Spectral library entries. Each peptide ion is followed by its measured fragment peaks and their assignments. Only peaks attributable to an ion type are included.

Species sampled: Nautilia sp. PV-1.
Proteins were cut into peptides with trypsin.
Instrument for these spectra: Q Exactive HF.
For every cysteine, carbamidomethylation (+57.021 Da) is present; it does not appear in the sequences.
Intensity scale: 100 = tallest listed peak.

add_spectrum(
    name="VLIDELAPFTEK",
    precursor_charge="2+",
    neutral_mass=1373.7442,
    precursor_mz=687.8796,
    mass_to_charge=[120.081, 129.102, 130.086, 147.113, 185.165, 199.180, 201.123, 213.160, 227.176, 229.117, 245.076, 245.128, 258.144, 342.201, 346.177, 358.160, 377.202, 429.197, 441.269, 471.245, 475.219, 524.271, 570.315, 603.313, 621.323, 674.353, 692.360, 805.444, 934.485, 1049.515, 1162.597, 1275.676],
    int=[12, 12, 3, 11, 90, 12, 12, 80, 4, 15, 4, 3, 4, 3, 2, 25, 15, 4, 3, 7, 9, 4, 4, 7, 100, 3, 48, 22, 21, 68, 41, 2],
    ion=["imm(F)", "y1-H2O", "y1-NH3", "y1", "a2", "int(LI-CO)", "int(ID-CO)", "b2", "int(LI)", "int(ID)", "int(DE)", "int(PF)", "y2-H2O", "int(LID)", "int(PFT)", "int(IDE)", "y3", "int(DELA)", "b4", "int(LIDE)", "int(PFTE)", "y4", "b5", "y5-H2O", "y5", "y6-H2O", "y6", "y7", "y8", "y9", "y10", "y11"]
)
Probability: 99%

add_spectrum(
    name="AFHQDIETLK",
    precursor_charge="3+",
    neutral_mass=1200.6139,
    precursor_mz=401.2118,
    mass_to_charge=[102.055, 110.071, 120.081, 129.102, 130.086, 147.113, 260.196, 300.131, 356.171, 361.244, 381.151, 472.276, 490.285, 492.260, 528.220, 582.228, 599.256, 846.454],
    int=[15, 34, 27, 76, 45, 100, 50, 16, 25, 33, 39, 43, 47, 25, 21, 13, 67, 13],
    ion=["imm(E)", "imm(H)", "imm(F)", "y1-H2O", "y1-NH3", "y1", "y2", "b5++", "b3", "y3", "int(HQD)", "y4-H2O", "y4", "y8++", "int(FHQD)", "b5-NH3", "b5", "y7"]
)
Probability: 99%

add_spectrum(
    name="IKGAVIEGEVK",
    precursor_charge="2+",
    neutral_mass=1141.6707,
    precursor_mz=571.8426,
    mass_to_charge=[129.102, 130.086, 147.113, 228.134, 228.170, 242.185, 243.133, 246.181, 432.245, 506.786, 515.298, 561.286, 674.370, 773.436, 844.475, 883.490, 901.498],
    int=[100, 4, 14, 5, 4, 11, 4, 7, 7, 5, 21, 7, 12, 6, 7, 4, 55],
    ion=["y1-H2O", "y1-NH3", "y1", "int(GAV)", "y2-H2O", "b2", "int(IE)", "y2", "y4", "y10-NH3++", "y10++", "y5", "y6", "y7", "y8", "y9-H2O", "y9"]
)
Probability: 99%

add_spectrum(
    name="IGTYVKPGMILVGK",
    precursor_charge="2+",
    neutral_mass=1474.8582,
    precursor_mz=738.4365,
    mass_to_charge=[129.102, 130.086, 136.076, 147.112, 204.134, 272.159, 399.205, 417.214, 421.208, 814.484, 942.577, 947.497, 1041.643, 1060.580],
    int=[78, 17, 62, 20, 59, 17, 12, 13, 12, 100, 60, 13, 18, 20],
    ion=["y1-H2O", "y1-NH3", "imm(Y)", "y1", "y2", "b3", "int(PGMI)", "b4-H2O", "int(GTYV)", "y8", "y9", "b9", "y10", "b10"]
)
Probability: 99%